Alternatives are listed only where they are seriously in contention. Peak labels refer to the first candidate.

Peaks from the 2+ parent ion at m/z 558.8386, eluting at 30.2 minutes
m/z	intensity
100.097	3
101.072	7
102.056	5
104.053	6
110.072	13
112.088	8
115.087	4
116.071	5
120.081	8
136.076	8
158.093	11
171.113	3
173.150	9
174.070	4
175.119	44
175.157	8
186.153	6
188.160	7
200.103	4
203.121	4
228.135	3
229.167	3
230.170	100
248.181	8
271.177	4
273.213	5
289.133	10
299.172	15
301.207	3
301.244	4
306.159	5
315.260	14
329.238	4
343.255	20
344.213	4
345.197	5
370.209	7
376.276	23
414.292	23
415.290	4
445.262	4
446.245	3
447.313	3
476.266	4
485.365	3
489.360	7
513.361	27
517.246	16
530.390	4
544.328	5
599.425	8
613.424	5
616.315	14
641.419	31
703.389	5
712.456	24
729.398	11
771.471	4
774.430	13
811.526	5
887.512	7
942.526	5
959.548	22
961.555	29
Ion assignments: 175.12 [y1] | 306.16 [y2] | 476.27 [y4] | 703.39 [y6] | 774.43 [y7] | 343.26 [b1] | 414.29 [b2] | 513.36 [b3] | 641.42 [b4] | 712.46 [b5] | 811.53 [b6] | 158.09 [y1-NH3] | 289.13 [y2-NH3] | 315.26 [a1] | 485.37 [a3] | 613.42 [a4] | 299.17 [internal AVQ] | 370.21 [internal AVQA] | 101.07 [imm. Q] | 104.05 [imm. M] | 112.09 [imm. R-NH3] | 230.17 [cleaved tag]
Ranking:
* (tmt)-LAVQAVMR (prob. 0.99)
Modifications: a TMT 6/10/11-plex tag on the N-terminus; Elemental formula: C46[13C]4H90N13[15N]O12S; Error: -5.5 ppm; Share of listed intensity explained: 56%; Bonds covered: 7 of 7; From protein: T-complex protein 1 subunit beta (cct2, Q6PBW6); Residues: 182-189; Organism: Danio rerio; Neutral mass: 1115.663 Da

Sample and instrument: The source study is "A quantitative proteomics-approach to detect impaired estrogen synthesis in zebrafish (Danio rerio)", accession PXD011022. The sample material stems from Danio rerio. Zebrafish were exposed for 21 days to the aromatase inhibitor fadrozole at 0, 0.1, 1 and 10 µg/L in a fish short-term reproduction assay to link aromatase inhibition with reproductive effects. Liver and gonad proteomes of each sex were quantified by TMT-6plex, with the dose groups and replicates pooled into one multiplexed run per tissue. Sample conditions: material: testis; time: 21 days exposure. Proteolytic enzyme: trypsin. The measurements were made on Q Exactive.